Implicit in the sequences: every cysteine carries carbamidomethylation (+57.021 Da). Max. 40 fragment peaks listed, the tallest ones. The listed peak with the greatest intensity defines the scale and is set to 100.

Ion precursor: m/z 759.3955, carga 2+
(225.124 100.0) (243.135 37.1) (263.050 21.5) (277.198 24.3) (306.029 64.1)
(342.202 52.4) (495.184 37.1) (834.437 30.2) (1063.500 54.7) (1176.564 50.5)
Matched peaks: 225.124 = b2-H2O | 243.135 = b2 | 342.202 = b3 | 495.184 = y3 | 834.437 = y6 | 1063.500 = y8 | 1176.564 = y9
Best candidate: (ac)-SLVLNDLLICCR, probability 90%
Formula: C64H112N18O20S2
Precursor error: +1.5 ppm
Explained intensity: 77%
Backbone bonds with an ion: 5 of 11
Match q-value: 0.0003
Protein match: Serine-protein kinase ATM (ATM, Q13315)
Position in protein: 2-13
Observed mass: 1516.776 Da

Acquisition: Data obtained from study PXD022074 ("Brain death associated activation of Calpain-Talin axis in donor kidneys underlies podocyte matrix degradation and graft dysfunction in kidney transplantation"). Source species: Homo sapiens. The proteins were cleaved with trypsin. Which instrument? Q Exactive HF.